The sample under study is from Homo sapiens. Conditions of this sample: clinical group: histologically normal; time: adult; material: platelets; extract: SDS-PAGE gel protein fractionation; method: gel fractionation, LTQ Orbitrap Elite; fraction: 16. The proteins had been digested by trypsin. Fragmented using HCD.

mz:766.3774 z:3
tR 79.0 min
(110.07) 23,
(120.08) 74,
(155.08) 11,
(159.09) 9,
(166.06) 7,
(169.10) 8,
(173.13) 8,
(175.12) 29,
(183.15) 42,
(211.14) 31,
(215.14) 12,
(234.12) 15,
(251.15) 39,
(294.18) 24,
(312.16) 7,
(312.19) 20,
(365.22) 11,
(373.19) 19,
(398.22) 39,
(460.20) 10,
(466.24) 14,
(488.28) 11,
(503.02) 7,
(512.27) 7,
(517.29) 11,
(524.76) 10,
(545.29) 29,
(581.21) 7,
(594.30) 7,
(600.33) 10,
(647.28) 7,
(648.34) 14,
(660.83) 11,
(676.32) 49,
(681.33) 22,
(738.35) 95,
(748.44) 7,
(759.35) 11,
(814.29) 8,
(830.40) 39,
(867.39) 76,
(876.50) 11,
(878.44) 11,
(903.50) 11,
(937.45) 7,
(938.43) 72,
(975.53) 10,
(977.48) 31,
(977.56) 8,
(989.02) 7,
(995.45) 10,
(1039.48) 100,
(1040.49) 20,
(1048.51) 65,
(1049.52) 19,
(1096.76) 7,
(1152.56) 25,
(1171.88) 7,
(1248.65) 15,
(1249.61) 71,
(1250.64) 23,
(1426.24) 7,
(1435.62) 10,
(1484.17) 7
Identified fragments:
175.12 → y1 +R
466.24 → y3 +QY
594.30 → y4 +Q
681.33 → y5 +S
738.35 → y6 +G
867.39 → y7 +Q[Deamidated]
938.43 → y8 +A
1039.48 → y9 +T
1152.56 → y10 +L
1249.61 → y11 +P
660.83 → y12(2+) +A
251.15 → b2 +LH
398.22 → b3 +F
545.29 → b4 +F
676.32 → b5 +M
830.40 → b7 +PG
977.48 → b8 +F
1048.51 → b9 +A
524.76 → b9(2+)
517.29 → a4
155.08 → internal-PG
169.10 → internal-AP
183.15 → internal-PL-28
211.14 → internal-PL
215.14 → internal-LT
294.18 → internal-PLT-18
312.19 → internal-PLT
373.19 → internal-PGFA
512.27 → internal-PLTAQ[Deamidated]
110.07 → imm. H
120.08 → imm. F
Peptide: LHFFMPGFAPLTAQ[Deamidated]GSQQYR
Est. probability: 99%
Competing matches: nothing close
Molecular formula: C107H153N27O28S
Calculated monoisotopic mass: 2296.1099 Da
Error: +0.2 ppm
Share of listed intensity explained: 76%
Bonds covered: 16 of 19
From protein: Tubulin beta-1 chain (TUBB1, Q9H4B7)
Observed mass: 2296.110 Da